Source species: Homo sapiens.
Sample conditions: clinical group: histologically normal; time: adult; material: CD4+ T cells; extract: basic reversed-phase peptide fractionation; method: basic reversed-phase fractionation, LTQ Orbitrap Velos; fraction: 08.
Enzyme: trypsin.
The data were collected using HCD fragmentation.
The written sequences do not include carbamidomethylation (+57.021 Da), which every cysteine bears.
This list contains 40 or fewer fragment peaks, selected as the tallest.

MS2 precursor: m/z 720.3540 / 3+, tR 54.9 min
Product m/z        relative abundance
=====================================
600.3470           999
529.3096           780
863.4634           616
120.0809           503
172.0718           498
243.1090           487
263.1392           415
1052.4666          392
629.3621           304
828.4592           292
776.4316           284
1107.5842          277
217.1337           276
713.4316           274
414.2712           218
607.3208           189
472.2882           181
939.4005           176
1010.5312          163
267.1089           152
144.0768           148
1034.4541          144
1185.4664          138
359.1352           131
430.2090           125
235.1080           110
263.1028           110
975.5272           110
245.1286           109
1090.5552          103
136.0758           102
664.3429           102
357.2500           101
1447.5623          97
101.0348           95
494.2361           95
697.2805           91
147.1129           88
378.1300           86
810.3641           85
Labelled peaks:
| m/z | ion |
|---|---|
| 147.11 | y1 +K |
| 357.25 | y3 +PL |
| 414.27 | y4 +G |
| 629.36 | y6 +SQ |
| 776.43 | y7 +F |
| 863.46 | y8 +S |
| 1010.53 | y9 +F |
| 1107.58 | y10 +P |
| 101.03 | b1 +[Carbamyl]-G |
| 172.07 | b2 +A |
| 243.11 | b3 +A |
| 1052.47 | b10 |
| 1090.56 | y10-NH3 |
| 1034.45 | b10-H2O |
| 144.08 | a2 |
| 217.13 | int(PF-CO) |
| 235.11 | int(FS) |
| 245.13 | int(PF) |
| 267.11 | int(HE) |
| 120.08 | Imm-F |
Suggested sequence: [Carbamyl]-GAALDVHESEPFSFSQGPLK - firm, 99%
Modifications: carbamylation on the N-terminus | Theoretical neutral mass: 2158.0331 Da | Mass error: +3.3 ppm | Matched intensity: 53% | Cleavages seen: 11 of 19 | Order not fixed by the main ion series: L4-E10, S15-Q16, P18-L19